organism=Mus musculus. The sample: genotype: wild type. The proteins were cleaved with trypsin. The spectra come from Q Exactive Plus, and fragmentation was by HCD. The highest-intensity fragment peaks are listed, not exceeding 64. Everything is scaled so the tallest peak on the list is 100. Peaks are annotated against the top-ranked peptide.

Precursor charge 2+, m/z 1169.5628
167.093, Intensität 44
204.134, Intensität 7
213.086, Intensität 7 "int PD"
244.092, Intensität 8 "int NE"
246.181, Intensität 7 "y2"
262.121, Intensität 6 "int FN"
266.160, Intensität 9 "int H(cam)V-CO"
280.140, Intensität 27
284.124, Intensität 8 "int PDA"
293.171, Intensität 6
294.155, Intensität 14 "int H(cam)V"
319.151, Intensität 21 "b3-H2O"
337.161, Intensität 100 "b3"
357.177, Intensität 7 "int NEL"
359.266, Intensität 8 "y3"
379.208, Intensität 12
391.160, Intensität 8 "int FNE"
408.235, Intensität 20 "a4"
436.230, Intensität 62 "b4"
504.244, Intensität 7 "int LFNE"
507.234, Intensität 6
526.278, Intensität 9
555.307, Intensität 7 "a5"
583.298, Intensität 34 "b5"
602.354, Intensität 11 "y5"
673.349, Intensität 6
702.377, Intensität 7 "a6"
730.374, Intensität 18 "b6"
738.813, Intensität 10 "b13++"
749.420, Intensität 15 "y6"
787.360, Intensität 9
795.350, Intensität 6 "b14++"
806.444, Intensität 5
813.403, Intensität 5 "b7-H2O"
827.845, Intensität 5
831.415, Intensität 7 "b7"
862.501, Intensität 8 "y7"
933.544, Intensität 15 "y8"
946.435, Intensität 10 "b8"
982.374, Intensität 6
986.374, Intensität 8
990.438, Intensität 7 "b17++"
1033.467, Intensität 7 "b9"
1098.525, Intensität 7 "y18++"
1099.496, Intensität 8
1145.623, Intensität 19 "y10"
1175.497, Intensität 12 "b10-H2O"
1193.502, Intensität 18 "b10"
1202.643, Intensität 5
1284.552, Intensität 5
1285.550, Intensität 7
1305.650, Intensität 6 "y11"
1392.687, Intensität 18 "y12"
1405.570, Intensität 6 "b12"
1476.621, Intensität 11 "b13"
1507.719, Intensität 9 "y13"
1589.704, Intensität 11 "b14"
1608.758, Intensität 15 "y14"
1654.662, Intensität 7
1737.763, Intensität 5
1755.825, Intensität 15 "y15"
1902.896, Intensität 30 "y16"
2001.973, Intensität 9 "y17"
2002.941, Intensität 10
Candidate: AAH(cam)VFFTDSC(cam)PDALFNELVK
Match confidence: more likely than not
Lower-ranked matches: (cam)-AAHVFFTDSC(cam)PDALFNELVK, less likely
Neutral mass: 2337.111 Da